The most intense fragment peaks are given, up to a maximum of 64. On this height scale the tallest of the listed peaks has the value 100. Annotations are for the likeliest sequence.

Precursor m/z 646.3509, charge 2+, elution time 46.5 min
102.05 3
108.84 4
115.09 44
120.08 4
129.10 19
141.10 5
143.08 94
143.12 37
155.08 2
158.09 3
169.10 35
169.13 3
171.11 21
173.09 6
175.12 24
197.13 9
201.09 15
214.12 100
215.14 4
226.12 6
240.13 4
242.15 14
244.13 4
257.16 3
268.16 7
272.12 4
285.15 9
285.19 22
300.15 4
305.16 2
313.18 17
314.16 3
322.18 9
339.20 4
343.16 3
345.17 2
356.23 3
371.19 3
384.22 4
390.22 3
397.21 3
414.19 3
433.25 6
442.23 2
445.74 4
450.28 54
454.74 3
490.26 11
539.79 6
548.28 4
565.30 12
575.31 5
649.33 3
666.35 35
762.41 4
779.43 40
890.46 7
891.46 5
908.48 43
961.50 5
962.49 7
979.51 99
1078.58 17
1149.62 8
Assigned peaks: {"214.12": "b3", "979.51": "y8", "143.08": "b2", "450.28": "y3", "115.09": "a2", "908.48": "y7", "779.43": "y6", "143.12": "internal AV-CO", "666.35": "y5", "175.12": "y1", "285.19": "a4", "171.11": "internal AV", "1078.58": "y9", "313.18": "b4", "201.09": "internal AE", "242.15": "internal AAV", "565.30": "y4", "490.26": "y8²⁺", "197.13": "internal LT-H2O", "322.18": "y2", "1149.62": "y10", "962.49": "y8-NH3", "890.46": "y7-H2O", "173.09": "internal AE-CO", "539.79": "y9²⁺", "433.25": "y3-NH3", "575.31": "y10²⁺", "961.50": "y8-H2O", "891.46": "y7-NH3", "120.08": "F immonium", "445.74": "y7-H2O²⁺", "300.15": "internal VAE", "215.14": "internal LT", "244.13": "internal DK", "384.22": "b5", "548.28": "y4-NH3", "762.41": "y6-NH3", "454.74": "y7²⁺", "158.09": "y1-NH3", "649.33": "y5-NH3", "102.05": "E immonium", "371.19": "internal AVAE", "356.23": "a5", "345.17": "internal TDK", "305.16": "y2-NH3"}
Interpretation: AAAVAELTDKFR
P(correct): 99%
Molecular formula: C57H94N16O18 | Bonds covered: 10 of 11 | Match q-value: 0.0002 | Protein's organism: Streptomyces coelicolor | Neutral mass: 1290.687 Da | Residues whose order the peaks leave open: none

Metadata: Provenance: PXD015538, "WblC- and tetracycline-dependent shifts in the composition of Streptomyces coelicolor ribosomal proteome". The sample originates from Streptomyces coelicolor A3(2). Conditions of this sample: strain: A3(2); material: 70S ribosome fraction; genotype: wild type; treatment: untreated. The proteins were cleaved with trypsin. Fragment spectra were generated by HCD and measured on Q Exactive.